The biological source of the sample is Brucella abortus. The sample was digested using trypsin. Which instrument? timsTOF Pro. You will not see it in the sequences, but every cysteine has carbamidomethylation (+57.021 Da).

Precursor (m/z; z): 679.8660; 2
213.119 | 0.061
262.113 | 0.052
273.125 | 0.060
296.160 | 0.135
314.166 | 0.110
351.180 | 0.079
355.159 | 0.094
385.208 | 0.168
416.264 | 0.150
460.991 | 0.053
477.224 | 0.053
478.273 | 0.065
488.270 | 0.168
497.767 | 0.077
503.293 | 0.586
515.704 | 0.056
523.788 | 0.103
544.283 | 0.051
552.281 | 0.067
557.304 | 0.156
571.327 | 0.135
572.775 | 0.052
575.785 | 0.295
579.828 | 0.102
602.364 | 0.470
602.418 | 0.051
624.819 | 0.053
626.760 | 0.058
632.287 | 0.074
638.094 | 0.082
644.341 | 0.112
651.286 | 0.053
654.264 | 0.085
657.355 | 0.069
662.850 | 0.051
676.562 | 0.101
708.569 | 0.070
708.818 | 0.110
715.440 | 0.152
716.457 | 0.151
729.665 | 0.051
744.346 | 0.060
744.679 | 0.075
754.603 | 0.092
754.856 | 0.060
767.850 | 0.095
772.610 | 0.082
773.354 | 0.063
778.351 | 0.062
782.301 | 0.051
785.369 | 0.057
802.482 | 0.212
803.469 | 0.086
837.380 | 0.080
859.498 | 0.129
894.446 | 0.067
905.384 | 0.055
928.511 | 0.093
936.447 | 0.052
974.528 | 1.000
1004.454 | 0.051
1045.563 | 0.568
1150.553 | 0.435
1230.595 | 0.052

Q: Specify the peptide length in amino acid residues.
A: 13 residues long.

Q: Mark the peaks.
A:
* 296.160 = b3-H2O
* 314.166 = b3
* 385.208 = b4
* 416.264 = y3
* 503.293 = y4
* 579.828 = y11^2+
* 602.364 = y5
* 715.440 = y6
* 802.482 = y7
* 859.498 = y8
* 974.528 = y9
* 1045.563 = y10

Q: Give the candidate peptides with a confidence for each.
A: EALADGSLVSQLR
Reliability: 0.99

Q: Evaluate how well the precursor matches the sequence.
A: Calculated m/z: 679.8673; error: -2.0 ppm.